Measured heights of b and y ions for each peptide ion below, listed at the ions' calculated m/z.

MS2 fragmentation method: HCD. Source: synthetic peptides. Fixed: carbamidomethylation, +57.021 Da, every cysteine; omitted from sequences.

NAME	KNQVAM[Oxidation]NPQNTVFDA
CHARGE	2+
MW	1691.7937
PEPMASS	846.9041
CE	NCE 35
Mass	relative abundance	assignment
205.08	0.36	y2
243.15	0.16	b2
352.15	0.34	y3
371.20	0.19	b3
401.70	0.10	b7^2
450.22	0.18	b8^2
451.22	0.07	y4
470.27	0.55	b4
514.25	0.10	b9^2
541.31	0.30	b5
571.27	0.12	b10^2
621.80	0.64	b11^2
671.33	0.14	b12^2
688.34	0.45	b6
802.39	1.00	b7
891.42	0.12	y8
1027.50	0.36	b9
1141.54	0.11	b10
1242.59	0.08	b11
1341.66	0.07	b12
END

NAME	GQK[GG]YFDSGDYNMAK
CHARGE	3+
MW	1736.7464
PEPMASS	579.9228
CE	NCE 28
Mass	relative abundance	assignment
147.11	0.23	y1
186.09	0.32	b2
218.15	0.22	y2
313.65	0.04	y5^2
349.19	0.20	y3
399.68	0.05	y7^2
428.23	0.40	b3
443.19	0.10	y8^2
463.23	0.34	y4
591.29	0.36	b4
626.30	0.73	y5
738.36	0.22	b5
741.32	0.60	y6
776.84	0.29	y12^2
798.35	1.00	y7
853.38	0.14	b6
885.38	0.78	y8
1000.40	0.59	y9
1147.47	0.19	y10
END

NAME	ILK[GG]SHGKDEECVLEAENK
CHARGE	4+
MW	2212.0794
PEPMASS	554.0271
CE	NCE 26
Mass	relative abundance	assignment
147.11	0.03	y1
227.18	0.08	b2
231.12	0.01	y4^2
261.16	0.15	y2
295.64	0.01	y5^2
352.18	0.20	y6^2
390.20	0.06	y3
401.72	0.02	y7^2
417.88	0.02	b10^3
461.24	0.45	y4
469.31	0.04	b3
471.23	0.48	b11^3
481.73	0.02	y8^2
497.28	0.01	b8^2
504.25	0.21	b12^3
541.94	0.06	b13^3
561.80	0.03	b9^2
582.27	0.02	y15^3
584.96	0.05	b14^3
590.28	1.00	y5
626.32	0.09	b10^2
662.98	0.31	y16^3
693.40	0.02	b5
700.67	0.41	y17^3
703.36	0.93	y6
706.34	0.84	b11^2
755.87	0.85	b12^2
760.85	0.02	y13^2
802.43	0.11	y7
812.41	0.11	b13^2
829.38	0.01	y14^2
872.89	0.01	y15^2
876.93	0.04	b14^2
912.45	0.02	b15^2
962.46	0.02	y8
END

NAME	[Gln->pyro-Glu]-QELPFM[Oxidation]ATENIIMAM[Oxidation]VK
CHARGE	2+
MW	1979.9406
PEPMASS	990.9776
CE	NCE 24
Mass	relative abundance	assignment
246.18	0.03	y2
393.22	0.06	y3
464.25	0.09	y4
595.29	0.16	y5
598.29	0.11	b5
708.38	0.07	y6
745.32	0.06	b6
814.40	1.00	y14^2
816.36	0.04	b7
870.94	0.08	y15^2
935.51	0.07	y8
1064.55	0.07	y9
1165.60	0.12	y10
1236.63	0.13	y11
1273.58	0.09	b11
1383.67	0.08	y12
END

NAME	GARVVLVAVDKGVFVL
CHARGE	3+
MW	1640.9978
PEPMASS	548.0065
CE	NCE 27
Mass	relative abundance	assignment
132.10	1.00	y1
231.17	0.22	y2
242.16	0.03	b5^2
285.17	0.04	b3
298.70	0.04	b6^2
348.23	0.05	b7^2
378.24	0.11	y3
383.75	0.07	b8^2
438.76	0.02	y8^2
483.30	0.21	b5
554.85	0.03	b11^2
583.36	0.19	b12^2
596.39	0.50	b6
632.89	0.55	b13^2
662.42	0.04	y6
695.46	0.82	b7
706.42	0.78	b14^2
755.96	0.40	b15^2
766.49	0.43	b8
777.45	0.20	y7
865.56	0.56	b9
876.52	0.13	y8
947.56	0.18	y9
980.59	0.18	b10
END

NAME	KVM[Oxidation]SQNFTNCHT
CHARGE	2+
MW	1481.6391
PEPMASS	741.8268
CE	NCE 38
Mass	relative abundance	assignment
120.07	0.02	y1
228.17	0.20	b2
257.12	1.00	y2
375.21	0.18	b3
417.16	0.43	y3
462.24	0.02	b4
476.73	0.04	b8^2
531.20	0.39	y4
590.30	0.08	b5
613.77	0.04	b10^2
632.25	0.41	y5
704.34	0.18	b6
779.31	0.22	y6
851.41	0.08	b7
893.36	0.16	y7
952.46	0.08	b8
1021.42	0.04	y8
1066.50	0.08	b9
1108.45	0.16	y9
1226.53	0.02	b10
1255.48	0.04	y10
END

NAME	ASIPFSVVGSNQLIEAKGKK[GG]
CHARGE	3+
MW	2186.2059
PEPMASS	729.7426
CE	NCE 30
Mass	relative abundance	assignment
159.08	0.08	b2
261.16	0.21	y1
389.25	0.04	y2
446.27	0.26	y3
574.37	0.13	y4
645.40	0.20	y5
665.38	0.14	y11^2
693.89	0.76	y12^2
743.42	0.80	y13^2
774.45	0.29	y6
792.96	0.26	y14^2
836.47	0.88	y15^2
887.53	0.31	y7
910.01	0.39	y16^2
958.53	1.00	y17^2
1000.61	0.12	y8
1128.67	0.06	y9
1386.77	0.13	y12
1485.84	0.07	y13
END

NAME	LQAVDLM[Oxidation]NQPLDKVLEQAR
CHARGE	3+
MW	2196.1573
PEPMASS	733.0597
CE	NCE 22
Mass	relative abundance	assignment
242.15	0.42	b2
313.19	0.18	b3
412.26	0.06	b4
503.26	0.02	y4
527.28	0.03	b5
584.84	0.06	y10^2
616.34	0.03	y5
640.37	0.02	b6
705.89	0.05	y12^2
715.41	0.02	y6
779.41	0.08	y13^2
835.95	0.08	y14^2
893.46	0.33	y15^2
943.00	0.26	y16^2
978.51	1.00	y17^2
1042.54	0.02	y18^2
1168.67	0.02	y10
END

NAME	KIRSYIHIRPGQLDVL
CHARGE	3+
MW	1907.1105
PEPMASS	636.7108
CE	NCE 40
Mass	relative abundance	assignment
132.10	0.23	y1
231.17	0.08	y2
242.19	0.01	b2
324.70	0.02	b5^2
398.29	0.06	b3
449.77	0.16	b7^2
485.32	0.01	b4
506.31	0.02	b8^2
584.36	0.09	b9^2
648.38	0.07	b5
661.40	0.11	b11^2
725.43	0.27	b12^2
761.47	0.10	b6
781.97	0.05	b13^2
839.48	1.00	b14^2
897.52	0.01	y8
898.53	0.05	b7
1010.60	0.03	y9
1011.61	0.04	b8
END